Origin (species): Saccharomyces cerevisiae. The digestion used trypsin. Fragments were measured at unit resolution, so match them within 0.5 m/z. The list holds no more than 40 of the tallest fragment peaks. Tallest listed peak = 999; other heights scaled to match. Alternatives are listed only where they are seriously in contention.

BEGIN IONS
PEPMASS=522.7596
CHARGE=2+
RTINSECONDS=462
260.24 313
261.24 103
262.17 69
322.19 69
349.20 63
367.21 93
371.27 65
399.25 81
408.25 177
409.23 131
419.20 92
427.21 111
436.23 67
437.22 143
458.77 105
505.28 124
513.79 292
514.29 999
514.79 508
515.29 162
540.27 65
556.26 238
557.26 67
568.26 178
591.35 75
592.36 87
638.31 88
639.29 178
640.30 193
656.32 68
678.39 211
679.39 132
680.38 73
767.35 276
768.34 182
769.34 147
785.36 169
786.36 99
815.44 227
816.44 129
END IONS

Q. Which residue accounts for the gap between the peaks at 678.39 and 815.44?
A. The residue matching the gap of 137.05 is histidine (H), residue mass 137.06.

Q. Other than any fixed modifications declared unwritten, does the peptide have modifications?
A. No modification to report.

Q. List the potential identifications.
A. QTHSMAELK
Match probability: 99%

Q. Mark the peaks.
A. y2 = 260.24 | b3-H2O = 349.20 | b3 = 367.21 | y3-H2O = 371.27 | y7++ = 408.25 | b4-H2O = 436.23 | b4-NH3 = 437.22 | y8++ = 458.77 | parent-H2O++ = 513.79 | b5-NH3 = 568.26 | y5 = 591.35 | b6-H2O = 638.31 | b6-NH3 = 639.29 | b6 = 656.32 | y6 = 678.39 | b7-H2O = 767.35 | b7 = 785.36 | b7 isotope = 786.36 | y7 = 815.44 | y7 isotope = 816.44

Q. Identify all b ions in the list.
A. b3, b6 and b7.

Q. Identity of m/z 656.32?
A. m/z 656.32 is b6: the first 6 residues (QTHSMA), charge 1+.